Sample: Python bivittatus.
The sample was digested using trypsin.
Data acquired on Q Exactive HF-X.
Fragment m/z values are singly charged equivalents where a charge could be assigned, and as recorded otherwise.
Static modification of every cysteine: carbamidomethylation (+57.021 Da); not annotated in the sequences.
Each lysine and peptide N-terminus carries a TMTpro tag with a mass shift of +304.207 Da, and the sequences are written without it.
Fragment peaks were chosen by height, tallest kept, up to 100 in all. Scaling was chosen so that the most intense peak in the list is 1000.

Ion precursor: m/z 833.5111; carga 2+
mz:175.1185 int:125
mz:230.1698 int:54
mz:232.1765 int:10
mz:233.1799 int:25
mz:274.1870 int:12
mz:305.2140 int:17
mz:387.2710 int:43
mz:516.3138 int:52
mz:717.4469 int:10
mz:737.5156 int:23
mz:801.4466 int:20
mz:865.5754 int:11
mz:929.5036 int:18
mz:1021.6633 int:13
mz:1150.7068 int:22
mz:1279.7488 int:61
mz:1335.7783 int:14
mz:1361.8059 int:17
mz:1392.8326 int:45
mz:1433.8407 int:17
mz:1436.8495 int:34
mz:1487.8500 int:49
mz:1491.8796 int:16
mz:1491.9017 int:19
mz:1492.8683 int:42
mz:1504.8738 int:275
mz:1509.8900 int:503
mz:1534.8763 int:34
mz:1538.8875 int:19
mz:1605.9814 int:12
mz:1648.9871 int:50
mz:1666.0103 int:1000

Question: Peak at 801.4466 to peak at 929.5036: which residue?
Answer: The gap comes to 128.0570. The residue that fits is glutamine (Q), residue mass 128.0586.

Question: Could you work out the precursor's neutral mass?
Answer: From (m/z − 1.00728) × 2 we get 1665.008 Da.

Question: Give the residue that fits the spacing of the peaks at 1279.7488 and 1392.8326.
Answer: Peak-to-peak difference 113.0838; matches leucine or isoleucine (L/I), residue mass 113.0841.

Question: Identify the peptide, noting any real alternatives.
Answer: KQGVEEIVR, 99%

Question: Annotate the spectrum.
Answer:
175.1185 → y1+
274.1870 → y2+
387.2710 → y3+
516.3138 → y4+
801.4466 → y7+
929.5036 → y8+
737.5156 → b1+
865.5754 → b2+
1021.6633 → b4+
1150.7068 → b5+
1279.7488 → b6+
1392.8326 → b7+
1491.9017 → b8+
1666.0103 → precursor+
305.2140 → whole tag

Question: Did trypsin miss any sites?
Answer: 1 (after K1).

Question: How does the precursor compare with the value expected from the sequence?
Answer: By calculation the m/z is 833.5108, which means an error of +0.4 ppm.